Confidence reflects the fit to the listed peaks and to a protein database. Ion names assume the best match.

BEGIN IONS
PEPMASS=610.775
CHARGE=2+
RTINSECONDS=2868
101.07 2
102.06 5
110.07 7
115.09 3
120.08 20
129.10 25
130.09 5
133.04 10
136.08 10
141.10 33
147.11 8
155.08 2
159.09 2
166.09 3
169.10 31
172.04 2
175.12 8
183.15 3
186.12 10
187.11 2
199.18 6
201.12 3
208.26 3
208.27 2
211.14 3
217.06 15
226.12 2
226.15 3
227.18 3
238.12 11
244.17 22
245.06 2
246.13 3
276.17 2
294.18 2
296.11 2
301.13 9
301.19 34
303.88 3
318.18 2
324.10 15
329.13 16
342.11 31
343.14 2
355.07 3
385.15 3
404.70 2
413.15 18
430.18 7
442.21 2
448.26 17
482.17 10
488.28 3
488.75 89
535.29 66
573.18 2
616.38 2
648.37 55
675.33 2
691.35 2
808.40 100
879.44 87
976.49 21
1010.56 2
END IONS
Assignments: 147.11 is y1; 244.17 is y2; 301.19 is y3; 448.26 is y4; 535.29 is y5; 648.37 is y6; 808.40 is y7; 404.70 is y7²⁺; 879.44 is y8; 976.49 is y9; 488.75 is y9²⁺; 245.06 is b2; 342.11 is b3; 413.15 is b4; 573.18 is b5; 129.10 is y1-H2O; 130.09 is y1-NH3; 226.15 is y2-H2O; 324.10 is b3-H2O; 217.06 is a2; 385.15 is a4; 141.10 is internal PA-CO; 155.08 is internal GP; 169.10 is internal PA; 201.12 is internal IS; 329.13 is internal PAC(+57.02); 430.18 is internal TPAC(+57.02); 442.21 is internal PAC(+57.02)I; 120.08 is imm. F; 133.04 is imm. C(cam)
Putative IDs:
* C(+39.99)TPAC(+57.02)ISFGPK - 75%
* something unlisted - 25%

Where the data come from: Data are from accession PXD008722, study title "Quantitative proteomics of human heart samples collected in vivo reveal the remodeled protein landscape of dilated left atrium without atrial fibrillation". Organism of origin: Homo sapiens. Sample conditions: material: right atrium biopsy; clinical group: mitral valve regurgitation; fraction: 7. Proteins were subjected to digestion with trypsin. Setup: Q Exactive, HCD.